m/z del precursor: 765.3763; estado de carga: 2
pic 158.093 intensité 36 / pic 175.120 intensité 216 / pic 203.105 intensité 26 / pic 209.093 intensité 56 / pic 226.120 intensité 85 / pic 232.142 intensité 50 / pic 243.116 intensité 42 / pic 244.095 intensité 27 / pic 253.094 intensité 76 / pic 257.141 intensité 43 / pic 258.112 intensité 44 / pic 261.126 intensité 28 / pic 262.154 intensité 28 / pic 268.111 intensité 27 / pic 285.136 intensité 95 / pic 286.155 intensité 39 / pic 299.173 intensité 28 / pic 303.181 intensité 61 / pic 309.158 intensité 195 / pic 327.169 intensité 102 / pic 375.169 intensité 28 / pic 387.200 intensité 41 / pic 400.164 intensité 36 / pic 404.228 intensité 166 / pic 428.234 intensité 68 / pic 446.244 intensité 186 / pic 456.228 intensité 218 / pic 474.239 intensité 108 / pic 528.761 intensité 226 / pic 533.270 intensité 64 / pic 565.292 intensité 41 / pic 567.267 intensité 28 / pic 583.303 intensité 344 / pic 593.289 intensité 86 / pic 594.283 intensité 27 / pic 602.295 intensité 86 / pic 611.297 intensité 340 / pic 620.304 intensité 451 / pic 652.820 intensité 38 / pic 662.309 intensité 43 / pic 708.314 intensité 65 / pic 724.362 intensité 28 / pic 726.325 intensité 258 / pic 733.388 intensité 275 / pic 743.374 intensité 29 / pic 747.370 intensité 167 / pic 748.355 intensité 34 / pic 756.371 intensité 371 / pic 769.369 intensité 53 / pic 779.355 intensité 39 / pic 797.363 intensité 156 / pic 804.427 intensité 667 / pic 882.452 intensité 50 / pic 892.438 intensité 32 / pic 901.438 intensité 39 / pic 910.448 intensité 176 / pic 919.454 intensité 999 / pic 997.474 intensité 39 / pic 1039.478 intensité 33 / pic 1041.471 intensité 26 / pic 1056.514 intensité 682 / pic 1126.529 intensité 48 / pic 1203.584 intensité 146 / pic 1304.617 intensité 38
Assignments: 175.120 -> y1+ +R, 303.181 -> y2+ +Q, 404.228 -> y3+ +T, 533.270 -> y4+ +E, 620.304 -> y5+ +S, 733.388 -> y6+ +I, 804.427 -> y7+ +A, 919.454 -> y8+ +D, 1056.514 -> y9+ +H, 528.761 -> y9++, 1203.584 -> y10+ +F, 602.295 -> y10++, 652.820 -> y11++ +T, 226.120 -> b2+ +KN[-17.0265], 327.169 -> b3+ +T, 474.239 -> b4+ +F, 611.297 -> b5+ +H, 726.325 -> b6+ +D, 797.363 -> b7+ +A, 910.448 -> b8+ +I, 997.474 -> b9+ +S, 1126.529 -> b10+ +E, 158.093 -> y1-NH3+, 286.155 -> y2-NH3+, 387.200 -> y3-NH3+, 901.438 -> y8-H2O+, 1039.478 -> y9-NH3+, 209.093 -> b2-NH3+, 309.158 -> b3-H2O+, 456.228 -> b4-H2O+, 593.289 -> b5-H2O+, 708.314 -> b6-H2O+, 779.355 -> b7-H2O+, 892.438 -> b8-H2O+, 299.173 -> a3+, 446.244 -> a4+, 583.303 -> a5+, 769.369 -> a7+, 882.452 -> a8+, 756.371 -> p-H2O++, 253.094 -> HD internal, 257.141 -> FH-CO internal, 285.136 -> FH internal, 400.164 -> FHD internal
Best hit: KN[-17.0265]TFHDAISETQR
Est. probability: 70%
Observed mass: 1528.738 Da

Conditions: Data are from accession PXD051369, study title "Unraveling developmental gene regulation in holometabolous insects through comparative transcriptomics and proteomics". Sample origin: Bombyx mori. Experimental condition: material: whole animal; time: egg, freshly laid (white); stage: egg. The protease here was trypsin. Acquired on Orbitrap Exploris 480 with HCD.